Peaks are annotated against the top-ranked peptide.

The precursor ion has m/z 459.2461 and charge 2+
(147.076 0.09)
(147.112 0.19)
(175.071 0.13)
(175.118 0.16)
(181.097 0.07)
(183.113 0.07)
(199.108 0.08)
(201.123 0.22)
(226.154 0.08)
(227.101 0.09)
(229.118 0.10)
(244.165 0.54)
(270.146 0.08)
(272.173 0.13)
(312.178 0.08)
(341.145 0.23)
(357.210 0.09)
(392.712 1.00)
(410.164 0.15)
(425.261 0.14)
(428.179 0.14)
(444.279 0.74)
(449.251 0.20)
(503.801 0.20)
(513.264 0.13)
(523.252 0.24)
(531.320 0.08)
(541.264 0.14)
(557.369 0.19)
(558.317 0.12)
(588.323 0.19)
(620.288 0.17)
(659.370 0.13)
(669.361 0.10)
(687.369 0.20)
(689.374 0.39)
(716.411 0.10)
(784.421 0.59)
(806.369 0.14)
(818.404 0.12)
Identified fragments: 175.118 y(1) | 312.178 y(2) | 425.261 y(3) | 588.323 y(4) | 689.374 y(5) | 818.404 y(6) | 229.118 b(2) | 201.123 a(2)
Candidate sequences:
1. VETYIHR [secure, 99%]
PTMs: none
Monoisotopic mass: 916.4767 Da
Precursor mass error: +1.1 ppm
Backbone bonds with an ion: 6 of 6
Order not fixed by the main ion series: none

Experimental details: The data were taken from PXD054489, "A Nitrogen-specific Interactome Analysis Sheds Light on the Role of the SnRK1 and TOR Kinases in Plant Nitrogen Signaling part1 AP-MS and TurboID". This sample is of Arabidopsis thaliana origin. Sample details: strain: PSB-D cell culture; material: cell suspension culture cells. Enzyme used for proteolysis: trypsin. The instrument in this experiment was Q Exactive.